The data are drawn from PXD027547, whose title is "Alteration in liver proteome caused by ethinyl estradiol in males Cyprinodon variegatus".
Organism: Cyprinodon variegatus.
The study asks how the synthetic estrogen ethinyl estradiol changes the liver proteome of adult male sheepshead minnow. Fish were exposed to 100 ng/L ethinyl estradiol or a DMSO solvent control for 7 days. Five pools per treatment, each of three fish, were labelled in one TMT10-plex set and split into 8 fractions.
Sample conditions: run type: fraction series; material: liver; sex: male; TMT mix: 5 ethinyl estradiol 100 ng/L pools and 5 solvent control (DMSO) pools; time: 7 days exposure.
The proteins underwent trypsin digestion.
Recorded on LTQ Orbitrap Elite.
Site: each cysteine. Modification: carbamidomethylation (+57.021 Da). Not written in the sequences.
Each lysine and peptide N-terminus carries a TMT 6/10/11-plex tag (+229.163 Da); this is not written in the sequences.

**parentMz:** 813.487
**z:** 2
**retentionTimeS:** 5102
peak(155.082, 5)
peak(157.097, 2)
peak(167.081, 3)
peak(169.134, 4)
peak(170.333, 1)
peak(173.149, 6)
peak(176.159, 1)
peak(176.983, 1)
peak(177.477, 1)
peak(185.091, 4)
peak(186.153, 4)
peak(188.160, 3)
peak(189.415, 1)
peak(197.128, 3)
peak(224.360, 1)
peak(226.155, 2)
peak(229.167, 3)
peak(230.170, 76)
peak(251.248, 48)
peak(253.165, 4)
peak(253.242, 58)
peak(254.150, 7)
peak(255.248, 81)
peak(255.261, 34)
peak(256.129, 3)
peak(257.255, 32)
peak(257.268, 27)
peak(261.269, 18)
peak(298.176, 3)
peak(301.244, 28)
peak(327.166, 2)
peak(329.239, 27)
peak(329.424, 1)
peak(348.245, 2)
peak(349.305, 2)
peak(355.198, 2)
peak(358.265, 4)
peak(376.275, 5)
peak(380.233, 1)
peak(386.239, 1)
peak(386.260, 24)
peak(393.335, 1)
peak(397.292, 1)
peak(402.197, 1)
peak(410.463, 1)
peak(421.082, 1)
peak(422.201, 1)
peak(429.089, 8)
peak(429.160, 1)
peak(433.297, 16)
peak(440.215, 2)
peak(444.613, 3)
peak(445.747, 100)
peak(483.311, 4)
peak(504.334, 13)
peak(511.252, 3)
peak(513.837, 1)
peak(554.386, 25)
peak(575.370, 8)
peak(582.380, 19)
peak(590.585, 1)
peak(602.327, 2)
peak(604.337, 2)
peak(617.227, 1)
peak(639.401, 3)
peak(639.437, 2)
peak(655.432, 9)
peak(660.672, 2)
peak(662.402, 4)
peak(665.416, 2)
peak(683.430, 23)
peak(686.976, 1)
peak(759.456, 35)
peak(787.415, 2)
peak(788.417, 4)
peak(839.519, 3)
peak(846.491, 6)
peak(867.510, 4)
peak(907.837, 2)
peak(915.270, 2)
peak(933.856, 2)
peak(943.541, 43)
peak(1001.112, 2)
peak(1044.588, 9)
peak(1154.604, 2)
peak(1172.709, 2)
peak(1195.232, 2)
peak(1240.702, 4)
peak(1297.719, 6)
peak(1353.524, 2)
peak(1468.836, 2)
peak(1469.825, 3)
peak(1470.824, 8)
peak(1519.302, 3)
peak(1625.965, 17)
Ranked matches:
- VGPVTPSPSAAGK (confident, 99%)
Molecular formula: C67[13C]8H126N16[15N]2O21 | Calculated mass: 1624.9554 Da | Matched intensity: 45% | Backbone bonds with an ion: 12 of 12 | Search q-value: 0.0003 | From protein: Valine--tRNA ligase (A0A3Q2DI65) | Residues: 206-218 | Species: Cyprinodon variegatus | Precursor neutral mass: 1624.959 Da
Identified fragments: 230.170 -> whole tag, 254.150 -> GPV internal, 256.129 -> PSA internal, 298.176 -> PVT internal, 301.244 -> a1, 327.166 -> PSAA internal, 329.239 -> b1, 355.198 -> GPVT internal, 358.265 -> a2, 376.275 -> y1, 380.233 -> y6++, 386.260 -> b2, 433.297 -> y2, 440.215 -> PSPSA internal, 483.311 -> b3, 504.334 -> y3, 511.252 -> PSPSAA internal, 554.386 -> a4, 575.370 -> y4, 582.380 -> b4, 655.432 -> a5, 662.402 -> y5, 665.416 -> b5-H2O, 683.430 -> b5, 759.456 -> y6, 839.519 -> a7, 846.491 -> y7, 867.510 -> b7, 943.541 -> y8, 1044.588 -> y9, 1240.702 -> y11, 1297.719 -> y12, 1625.965 -> precursor